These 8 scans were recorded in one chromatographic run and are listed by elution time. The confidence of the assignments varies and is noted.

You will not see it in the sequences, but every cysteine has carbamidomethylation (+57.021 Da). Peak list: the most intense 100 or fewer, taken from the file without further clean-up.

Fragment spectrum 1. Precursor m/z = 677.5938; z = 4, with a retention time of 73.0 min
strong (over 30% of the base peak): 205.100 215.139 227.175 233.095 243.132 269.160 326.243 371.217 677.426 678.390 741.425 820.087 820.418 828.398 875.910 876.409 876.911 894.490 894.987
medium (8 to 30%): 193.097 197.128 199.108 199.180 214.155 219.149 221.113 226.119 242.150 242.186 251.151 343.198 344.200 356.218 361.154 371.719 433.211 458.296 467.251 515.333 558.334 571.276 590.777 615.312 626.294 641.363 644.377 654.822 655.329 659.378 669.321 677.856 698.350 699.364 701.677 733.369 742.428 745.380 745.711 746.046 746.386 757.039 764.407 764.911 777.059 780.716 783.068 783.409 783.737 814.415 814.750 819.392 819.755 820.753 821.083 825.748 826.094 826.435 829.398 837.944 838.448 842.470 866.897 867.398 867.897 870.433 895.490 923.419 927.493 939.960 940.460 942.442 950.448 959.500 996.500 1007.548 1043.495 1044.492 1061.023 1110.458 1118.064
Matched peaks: 205.100 is a2; 233.095 is b2; 251.151 is y2-H2O; 269.160 is y2; 356.218 is internal LLE; 361.154 is b3; 571.276 is internal PTEDK; 590.777 is y10++; 654.822 is y11++; 655.329 is y11++ isotope; 698.350 is b6-H2O; 745.380 is y19+++; 745.711 is y19+++ isotope; 746.046 is y19+++ 2nd isotope; 746.386 is y19+++ 3rd isotope; 764.407 is b13++; 764.911 is b13++ isotope; 783.068 is y20+++; 783.409 is y20+++ isotope; 783.737 is y20+++ 2nd isotope; 825.748 is y21+++; 828.398 is y7; 829.398 is y7 isotope; 866.897 is y15-H2O++; 867.398 is y15-H2O++ isotope; 867.897 is y15-H2O++ 2nd isotope; 875.910 is y15++; 876.409 is y15++ isotope; 876.911 is y15++ 2nd isotope; 939.960 is y16++; 940.460 is y16++ isotope; 942.442 is y8; 996.500 is y17++; 1043.495 is y9; 1044.492 is y9 isotope; 1061.023 is y18++
Leading candidate: TMQLLEIKPTEDKHTNPNQGYHL (confident)
Calculated mass: 2706.3435 Da
Bonds covered: 13 of 22

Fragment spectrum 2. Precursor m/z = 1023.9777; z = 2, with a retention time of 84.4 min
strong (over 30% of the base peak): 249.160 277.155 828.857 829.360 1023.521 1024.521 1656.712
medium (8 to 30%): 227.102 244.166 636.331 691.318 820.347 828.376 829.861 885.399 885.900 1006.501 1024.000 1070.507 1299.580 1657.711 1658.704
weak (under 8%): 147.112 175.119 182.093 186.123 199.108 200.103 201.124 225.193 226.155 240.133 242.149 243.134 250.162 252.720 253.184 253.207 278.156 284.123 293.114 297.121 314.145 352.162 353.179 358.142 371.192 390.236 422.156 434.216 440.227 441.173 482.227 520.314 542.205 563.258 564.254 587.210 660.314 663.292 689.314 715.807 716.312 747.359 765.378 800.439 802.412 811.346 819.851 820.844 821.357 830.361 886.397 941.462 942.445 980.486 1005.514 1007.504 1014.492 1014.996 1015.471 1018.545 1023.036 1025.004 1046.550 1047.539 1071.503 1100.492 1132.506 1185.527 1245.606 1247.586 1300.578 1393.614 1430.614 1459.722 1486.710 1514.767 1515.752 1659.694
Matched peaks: 175.119 is y1; 199.108 is internal PE-CO; 227.102 is internal PE; 243.134 is internal EI; 249.160 is a2; 250.162 is a2 isotope; 277.155 is b2; 278.156 is b2 isotope; 358.142 is internal PEM; 390.236 is b3; 434.216 is y3; 563.258 is y4; 587.210 is internal PEMND; 691.318 is y5; 715.807 is y11++; 716.312 is y11++ isotope; 811.346 is y6-NH3; 819.851 is y13-H2O++; 820.347 is y13-NH3++; 820.844 is y13-NH3++ isotope; 828.376 is y6; 828.857 is y13++; 829.360 is y13++ isotope; 829.861 is y13++ 2nd isotope; 830.361 is y13++ 3rd isotope; 885.399 is y14++; 885.900 is y14++ isotope; 886.397 is y14++ 2nd isotope; 941.462 is y7; 1070.507 is y8; 1071.503 is y8 isotope; 1185.527 is y9; 1299.580 is y10; 1300.578 is y10 isotope; 1430.614 is y11; 1656.712 is y13; 1657.711 is y13 isotope; 1658.704 is y13 2nd isotope; 1659.694 is y13 3rd isotope
Leading candidate: YLIPEMNDEIHQEQMR at M+1 (confident)
Calculated mass: 2044.9346 Da
Bonds covered: 12 of 15

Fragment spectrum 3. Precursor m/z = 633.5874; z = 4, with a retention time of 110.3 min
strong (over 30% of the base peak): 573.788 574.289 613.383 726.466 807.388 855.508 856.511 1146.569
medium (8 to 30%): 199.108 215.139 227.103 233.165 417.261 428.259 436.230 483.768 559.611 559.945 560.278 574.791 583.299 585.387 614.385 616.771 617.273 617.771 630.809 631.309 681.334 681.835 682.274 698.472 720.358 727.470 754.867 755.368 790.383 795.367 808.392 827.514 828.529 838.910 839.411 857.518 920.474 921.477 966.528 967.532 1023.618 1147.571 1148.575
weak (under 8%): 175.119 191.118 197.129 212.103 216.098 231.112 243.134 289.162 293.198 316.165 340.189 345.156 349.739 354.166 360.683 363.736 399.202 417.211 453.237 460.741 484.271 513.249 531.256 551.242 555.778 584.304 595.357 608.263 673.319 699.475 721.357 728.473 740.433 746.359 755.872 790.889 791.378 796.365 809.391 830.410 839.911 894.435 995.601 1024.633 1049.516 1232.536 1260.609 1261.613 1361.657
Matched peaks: 175.119 is y1; 197.129 is internal PV; 199.108 is internal EP-CO; 212.103 is internal NP; 215.139 is internal LE-CO; 216.098 is internal TN; 227.103 is internal EP; 233.165 is a2; 243.134 is internal LE; 289.162 is y2; 316.165 is internal PAF; 340.189 is internal LEP; 360.683 is y5++; 363.736 is b6++; 417.211 is internal PAFT; 417.261 is b3; 428.259 is b7++; 436.230 is y3; 460.741 is y7++; 531.256 is internal PAFTN; 559.611 is y14+++; 559.945 is y14+++ isotope; 560.278 is y14+++ 2nd isotope; 573.788 is y9++; 574.289 is y9++ isotope; 574.791 is y9++ 2nd isotope; 583.299 is y4; 584.304 is y4 isotope; 585.387 is a5; 613.383 is b5; 614.385 is b5 isotope; 630.809 is y10++; 631.309 is y10++ isotope; 681.334 is y11++; 681.835 is y11++ isotope; 698.472 is a6; 699.475 is a6 isotope; 720.358 is y5; 721.357 is y5 isotope; 726.466 is b6; 727.470 is b6 isotope; 728.473 is b6 2nd isotope; 746.359 is y12-NH3++; 754.867 is y12++; 755.368 is y12++ isotope; 755.872 is y12++ 2nd isotope; 790.383 is y13++; 790.889 is y13++ isotope; 807.388 is y6; 808.392 is y6 isotope; 809.391 is y6 2nd isotope; 827.514 is a7; 838.910 is y14++; 839.411 is y14++ isotope; 839.911 is y14++ 2nd isotope; 855.508 is b7; 856.511 is b7 isotope; 857.518 is b7 2nd isotope; 894.435 is y15-H2O++; 920.474 is y7; 921.477 is y7 isotope; 1049.516 is y8; 1146.569 is y9; 1147.571 is y9 isotope; 1148.575 is y9 2nd isotope; 1260.609 is y10; 1261.613 is y10 isotope; 1361.657 is y11
Leading candidate: FIRPVLEPAFTNPEISHFFNR (confident)
Calculated mass: 2530.3121 Da
Bonds covered: 17 of 20

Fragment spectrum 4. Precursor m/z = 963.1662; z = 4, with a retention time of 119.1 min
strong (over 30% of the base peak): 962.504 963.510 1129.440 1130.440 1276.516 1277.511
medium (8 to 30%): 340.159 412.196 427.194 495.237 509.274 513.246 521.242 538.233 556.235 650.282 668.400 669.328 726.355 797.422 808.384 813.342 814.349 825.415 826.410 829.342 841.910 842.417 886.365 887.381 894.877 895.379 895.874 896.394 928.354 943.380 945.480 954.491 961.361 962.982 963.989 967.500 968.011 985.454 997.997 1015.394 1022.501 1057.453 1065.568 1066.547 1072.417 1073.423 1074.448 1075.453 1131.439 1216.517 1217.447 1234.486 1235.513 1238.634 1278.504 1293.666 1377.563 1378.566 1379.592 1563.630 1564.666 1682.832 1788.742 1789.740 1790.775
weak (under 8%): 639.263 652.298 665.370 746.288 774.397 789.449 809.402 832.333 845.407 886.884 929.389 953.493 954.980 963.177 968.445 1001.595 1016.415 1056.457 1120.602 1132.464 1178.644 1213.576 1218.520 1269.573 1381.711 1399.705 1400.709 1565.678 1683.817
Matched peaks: 340.159 is internal PQN; 412.196 is internal PQW; 427.194 is internal PQNS; 513.246 is internal PQWT; 521.242 is y4; 556.235 is internal PQNSE; 650.282 is y5; 746.288 is b7; 813.342 is y6; 814.349 is y6 isotope; 886.365 is y15-NH3++; 894.877 is y15++; 895.379 is y15++ isotope; 895.874 is y15++ 2nd isotope; 928.354 is y7; 943.380 is b9-H2O; 961.361 is b9; 1015.394 is y8; 1056.457 is b10-H2O; 1057.453 is b10-H2O isotope; 1072.417 is y9; 1073.423 is y9 isotope; 1074.448 is b10; 1075.453 is b10 isotope; 1129.440 is y10; 1130.440 is y10 isotope; 1131.439 is y10 2nd isotope; 1217.447 is b11-NH3; 1234.486 is b11; 1276.516 is y11; 1277.511 is y11 isotope; 1278.504 is y11 2nd isotope; 1377.563 is y12; 1378.566 is y12 isotope; 1563.630 is y13; 1788.742 is y15; 1789.740 is y15 isotope
Leading candidate: LEDDGSETNLCPQNSEIGVPQWTFGGSDYECDVK at M+3 (likely); or LEDDGSETNLCPQN[+0.9840]SEIGVPQWTFGGSDYECDVK at M+2 (unlikely)
A deamidated peptide is hard to tell from a heavier isotope of the unmodified one.

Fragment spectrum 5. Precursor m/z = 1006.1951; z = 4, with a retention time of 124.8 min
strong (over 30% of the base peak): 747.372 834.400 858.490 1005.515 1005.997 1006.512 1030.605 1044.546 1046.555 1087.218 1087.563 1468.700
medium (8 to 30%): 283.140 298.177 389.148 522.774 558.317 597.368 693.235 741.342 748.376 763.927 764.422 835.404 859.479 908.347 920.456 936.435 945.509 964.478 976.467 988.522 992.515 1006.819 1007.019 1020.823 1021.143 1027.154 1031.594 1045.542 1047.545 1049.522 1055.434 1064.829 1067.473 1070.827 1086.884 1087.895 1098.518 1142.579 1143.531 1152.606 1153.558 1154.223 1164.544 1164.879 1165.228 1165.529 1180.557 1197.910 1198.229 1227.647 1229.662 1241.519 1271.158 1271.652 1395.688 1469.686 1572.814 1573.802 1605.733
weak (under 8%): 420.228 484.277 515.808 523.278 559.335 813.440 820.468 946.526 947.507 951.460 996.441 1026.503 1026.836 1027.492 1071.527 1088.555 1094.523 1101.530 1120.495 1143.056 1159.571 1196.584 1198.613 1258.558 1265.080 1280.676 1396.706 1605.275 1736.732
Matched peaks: 298.177 is b3-H2O; 420.228 is y3; 522.774 is y9++; 523.278 is y9++ isotope; 693.235 is internal PDDSYD; 741.342 is b8-H2O; 747.372 is y6; 748.376 is y6 isotope; 834.400 is y7; 835.404 is y7 isotope; 947.507 is y8; 976.467 is y17++; 1044.546 is y9; 1045.542 is y9 isotope; 1055.434 is y26+++; 1067.473 is b11-H2O; 1159.571 is y10
Leading candidate: TITGEEAGPDNDEYGWWFSKPDDSYDPLSPTELCK at M+2 (possible)

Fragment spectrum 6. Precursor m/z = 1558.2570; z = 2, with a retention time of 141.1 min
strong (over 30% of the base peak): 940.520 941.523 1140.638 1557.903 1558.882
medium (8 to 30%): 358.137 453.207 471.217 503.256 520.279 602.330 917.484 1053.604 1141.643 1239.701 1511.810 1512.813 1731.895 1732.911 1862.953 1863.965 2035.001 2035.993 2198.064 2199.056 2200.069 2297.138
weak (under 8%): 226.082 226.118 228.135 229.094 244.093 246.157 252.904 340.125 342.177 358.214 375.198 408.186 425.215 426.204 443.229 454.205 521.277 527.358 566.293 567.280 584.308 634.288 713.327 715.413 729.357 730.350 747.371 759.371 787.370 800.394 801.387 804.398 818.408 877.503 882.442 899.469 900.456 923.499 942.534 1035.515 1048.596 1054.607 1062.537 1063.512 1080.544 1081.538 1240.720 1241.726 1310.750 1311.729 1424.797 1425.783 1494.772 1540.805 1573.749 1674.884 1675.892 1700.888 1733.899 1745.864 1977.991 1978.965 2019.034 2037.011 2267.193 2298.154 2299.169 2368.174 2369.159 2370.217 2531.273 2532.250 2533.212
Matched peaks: 226.082 is b2-H2O; 226.118 is internal PQ; 228.135 is internal NI; 229.094 is internal NN; 244.093 is b2; 246.157 is y2; 340.125 is b3-H2O; 342.177 is internal NNI; 358.137 is b3; 375.198 is y3; 443.229 is a4; 453.207 is b4-H2O; 471.217 is b4; 503.256 is y4; 566.293 is b5-H2O; 567.280 is b5-NH3; 584.308 is b5; 602.330 is y5; 715.413 is y6; 729.357 is b6-H2O; 730.350 is b6-NH3; 747.371 is b6; 800.394 is b7-H2O; 801.387 is b7-NH3; 818.408 is b7; 899.469 is b8-H2O; 900.456 is b8-NH3; 917.484 is b8; 923.499 is y8-NH3; 940.520 is y8; 941.523 is y8 isotope; 942.534 is y8 2nd isotope; 1053.604 is y9; 1054.607 is y9 isotope; 1062.537 is b9-H2O; 1063.512 is b9-NH3; 1080.544 is b9; 1081.538 is b9 isotope; 1140.638 is y10; 1141.643 is y10 isotope; 1239.701 is y11; 1310.750 is y12; 1424.797 is y13; 1494.772 is y14-NH3; 1511.810 is y14; 1512.813 is y14 isotope; 1674.884 is y15; 1675.892 is y15 isotope; 1731.895 is y16; 1732.911 is y16 isotope; 1862.953 is y17; 1863.965 is y17 isotope; 1977.991 is y18; 2035.001 is y19; 2035.993 is y19 isotope; 2037.011 is y19 2nd isotope; 2198.064 is y20; 2199.056 is y20 isotope; 2200.069 is y20 2nd isotope; 2297.138 is y21; 2298.154 is y21 isotope; 2299.169 is y21 2nd isotope; 2368.174 is y22; 2369.159 is y22 isotope; 2531.273 is y23
Leading candidate: ENNIIYAVYGDMGYSNAVSLPQLVQEAR at M+1 (confident)
Calculated mass: 3113.5128 Da
Bonds covered: 24 of 27

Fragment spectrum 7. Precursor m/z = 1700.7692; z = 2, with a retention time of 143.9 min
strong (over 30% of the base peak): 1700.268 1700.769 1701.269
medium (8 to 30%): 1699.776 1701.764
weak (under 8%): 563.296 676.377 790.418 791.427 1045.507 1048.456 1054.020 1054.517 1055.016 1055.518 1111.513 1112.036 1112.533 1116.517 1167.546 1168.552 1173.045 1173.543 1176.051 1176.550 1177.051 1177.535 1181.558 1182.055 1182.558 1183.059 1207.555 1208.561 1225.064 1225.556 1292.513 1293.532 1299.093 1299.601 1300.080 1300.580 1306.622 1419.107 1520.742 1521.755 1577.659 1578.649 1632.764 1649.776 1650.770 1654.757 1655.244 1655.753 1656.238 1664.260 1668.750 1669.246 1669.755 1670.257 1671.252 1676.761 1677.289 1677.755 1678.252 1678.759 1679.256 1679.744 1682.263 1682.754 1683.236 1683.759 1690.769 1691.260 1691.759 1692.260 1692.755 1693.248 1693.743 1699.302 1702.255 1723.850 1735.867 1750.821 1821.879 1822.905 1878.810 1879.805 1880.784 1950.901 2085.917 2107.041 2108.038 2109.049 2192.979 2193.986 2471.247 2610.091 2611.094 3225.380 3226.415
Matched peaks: 563.296 is y5; 676.377 is y6; 790.418 is y7; 791.427 is y7 isotope; 1045.507 is y19-NH3++; 1048.456 is b10; 1054.020 is y19++; 1054.517 is y19++ isotope; 1055.016 is y19++ 2nd isotope; 1055.518 is y19++ 3rd isotope; 1111.513 is y20++; 1167.546 is y21-NH3++; 1176.051 is y21++; 1176.550 is y21++ isotope; 1177.051 is y21++ 2nd isotope; 1207.555 is y11; 1208.561 is y11 isotope; 1225.064 is y22-NH3++; 1225.556 is y22-NH3++ isotope; 1292.513 is b12; 1299.093 is y23++; 1299.601 is y23++ isotope; 1306.622 is y12; 1419.107 is y25-NH3++; 1520.742 is y14; 1521.755 is y14 isotope; 1577.659 is b14; 1632.764 is y15-NH3; 1649.776 is y15; 1650.770 is y15 isotope; 1664.260 is y30++; 1690.769 is precursor-H2O++; 1691.260 is precursor-NH3++; 1691.759 is precursor-NH3++ isotope; 1692.260 is precursor-NH3++ 2nd isotope; 1692.755 is precursor-NH3++ 3rd isotope; 1699.776 is precursor++; 1700.268 is precursor++ isotope; 1700.769 is precursor++ 2nd isotope; 1701.269 is precursor++ 3rd isotope; 1750.821 is y16; 1821.879 is y17; 1878.810 is b17; 1879.805 is b17 isotope; 1950.901 is y18; 2107.041 is y19; 2108.038 is y19 isotope; 2109.049 is y19 2nd isotope
Leading candidate: ATMIGAQEMDEDREATETLVGCAENLMSAVR at M+2 (confident)
Calculated mass: 3397.5258 Da
Bonds covered: 15 of 30

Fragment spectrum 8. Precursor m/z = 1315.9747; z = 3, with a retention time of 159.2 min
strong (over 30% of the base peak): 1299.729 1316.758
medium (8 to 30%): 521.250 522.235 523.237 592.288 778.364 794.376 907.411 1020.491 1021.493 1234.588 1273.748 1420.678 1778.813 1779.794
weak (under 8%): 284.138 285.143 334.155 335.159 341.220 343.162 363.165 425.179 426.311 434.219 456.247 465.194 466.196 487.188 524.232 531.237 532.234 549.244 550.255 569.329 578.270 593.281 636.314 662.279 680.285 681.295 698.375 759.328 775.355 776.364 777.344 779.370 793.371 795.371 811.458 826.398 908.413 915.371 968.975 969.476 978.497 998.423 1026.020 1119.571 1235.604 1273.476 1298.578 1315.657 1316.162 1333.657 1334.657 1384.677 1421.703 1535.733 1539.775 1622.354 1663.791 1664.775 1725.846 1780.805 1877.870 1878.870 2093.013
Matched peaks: 341.220 is b3; 343.162 is internal NID; 434.219 is y3; 456.247 is internal INID; 487.188 is internal PEME; 521.250 is y4; 569.329 is b5; 592.288 is y5; 778.364 is y6; 779.370 is y6 isotope; 811.458 is b7; 907.411 is y7; 908.413 is y7 isotope; 968.975 is b16-H2O++; 969.476 is b16-H2O++ isotope; 1020.491 is y8; 1021.493 is y8 isotope; 1026.020 is b17-NH3++; 1119.571 is y9; 1234.588 is y10; 1333.657 is y11; 1334.657 is y11 isotope; 1420.678 is y12; 1535.733 is y13; 1539.775 is b13; 1663.791 is y14; 1725.846 is b14; 1778.813 is y15; 1877.870 is y16; 1878.870 is y16 isotope
Leading candidate: LINIDLEKPEMENWQTLVDQDSVDVLEWASCVR at M+1 (confident)
Calculated mass: 3943.8972 Da
Bonds covered: 19 of 32

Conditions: Species of origin: Nematostella vectensis. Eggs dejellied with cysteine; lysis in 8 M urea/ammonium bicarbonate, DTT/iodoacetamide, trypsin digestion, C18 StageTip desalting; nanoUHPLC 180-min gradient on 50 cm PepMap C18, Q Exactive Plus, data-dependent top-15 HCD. Enzymatic digestion was performed using trypsin. Precursors were fragmented using HCD.